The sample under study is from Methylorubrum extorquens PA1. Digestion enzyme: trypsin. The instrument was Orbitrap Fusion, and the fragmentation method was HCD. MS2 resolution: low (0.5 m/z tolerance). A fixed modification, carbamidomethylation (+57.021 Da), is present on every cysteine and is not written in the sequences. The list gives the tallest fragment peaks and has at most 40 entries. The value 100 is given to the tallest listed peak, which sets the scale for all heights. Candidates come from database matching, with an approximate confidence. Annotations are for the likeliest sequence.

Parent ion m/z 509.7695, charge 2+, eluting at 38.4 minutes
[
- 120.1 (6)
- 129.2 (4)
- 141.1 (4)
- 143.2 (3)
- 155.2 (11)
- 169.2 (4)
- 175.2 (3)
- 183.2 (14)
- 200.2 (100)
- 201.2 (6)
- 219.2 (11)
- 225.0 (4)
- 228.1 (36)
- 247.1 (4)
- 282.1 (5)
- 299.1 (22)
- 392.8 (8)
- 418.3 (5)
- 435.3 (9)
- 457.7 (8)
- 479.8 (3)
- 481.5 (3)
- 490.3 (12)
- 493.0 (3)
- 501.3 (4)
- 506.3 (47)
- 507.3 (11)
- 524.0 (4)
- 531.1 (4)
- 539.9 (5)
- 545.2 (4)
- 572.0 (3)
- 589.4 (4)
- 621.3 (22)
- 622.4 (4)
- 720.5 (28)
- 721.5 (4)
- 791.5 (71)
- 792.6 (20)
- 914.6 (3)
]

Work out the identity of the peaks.
y1 +R = 175.2, y3 +PY = 435.3, y4 +A = 506.3, y5 +D = 621.3, y6 +V = 720.5, y7 +A = 791.5, b2 +NI = 228.1, b3 +A = 299.1, y3-NH3 = 418.3, b3-NH3 = 282.1, a2 = 200.2, y4 13C = 507.3, y5 13C = 622.4, y6 13C = 721.5, y7 13C = 792.6

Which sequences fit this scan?
NIAVDAPYR [99%]

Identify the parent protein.
NADH-quinone oxidoreductase subunit I (nuoI, A9W1M5), residues 154 to 162.